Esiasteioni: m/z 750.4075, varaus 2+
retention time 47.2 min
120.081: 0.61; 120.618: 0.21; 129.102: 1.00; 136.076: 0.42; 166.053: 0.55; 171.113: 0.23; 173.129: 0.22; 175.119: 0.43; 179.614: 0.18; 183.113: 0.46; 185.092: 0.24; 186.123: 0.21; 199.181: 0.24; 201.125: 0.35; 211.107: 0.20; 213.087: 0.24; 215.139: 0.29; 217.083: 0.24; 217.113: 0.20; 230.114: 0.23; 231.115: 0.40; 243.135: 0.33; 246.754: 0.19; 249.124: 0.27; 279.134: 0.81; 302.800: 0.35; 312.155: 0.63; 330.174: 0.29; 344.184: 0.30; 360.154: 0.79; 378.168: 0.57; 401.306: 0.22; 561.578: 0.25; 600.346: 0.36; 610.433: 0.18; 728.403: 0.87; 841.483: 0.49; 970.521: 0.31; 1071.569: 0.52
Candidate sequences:
  ISEVTEIGAPASGLR | 99%
Mods: none; Molecular formula: C64H110N18O23; Monoisotopic mass: 1498.7991 Da; Mass error: +0.9 ppm; Order not shown by the fragments: I1-S2, E3-V4, G8-A9, P10-L14
Labelled peaks:
a(2): 173.129
y(1): 175.119
b(2)-H2O: 183.113
b(2): 201.125
b(3)-H2O: 312.155
TEI internal: 344.184
y(6): 600.346
y(8): 728.403
y(9): 841.483
y(10): 970.521
y(11): 1071.569

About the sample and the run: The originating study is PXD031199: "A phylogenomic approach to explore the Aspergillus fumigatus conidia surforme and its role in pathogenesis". Protein cleavage by trypsin. These spectra were measured on Q Exactive HF.